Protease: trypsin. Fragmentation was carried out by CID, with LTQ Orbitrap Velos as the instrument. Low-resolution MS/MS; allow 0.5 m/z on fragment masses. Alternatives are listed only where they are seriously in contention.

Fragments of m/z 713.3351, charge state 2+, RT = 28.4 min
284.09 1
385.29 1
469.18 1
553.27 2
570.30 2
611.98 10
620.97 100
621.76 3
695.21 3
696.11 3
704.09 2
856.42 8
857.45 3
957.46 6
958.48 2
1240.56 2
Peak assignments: 856.42 (y_7); 957.46 (y_8 +T); 1240.56 (y_11 +PGE); 620.97 (y_11²⁺); 469.18 (b_5); 570.30 (b_6 +T); 611.98 (y_11-H2O²⁺); 553.27 (b_6-NH3); 857.45 (y_7 13C); 958.48 (y_8 13C)
Interpretation: ANPGETPYNATYK
Confidence in the match: 90%
Theoretical neutral mass: 1424.6572 Da | Precursor error: -1.1 ppm | Bonds covered: 3 of 12 | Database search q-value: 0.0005 | Measured neutral mass: 1424.656 Da | Residues the ladder does not order: A1-N2, P3-E5, P7-K13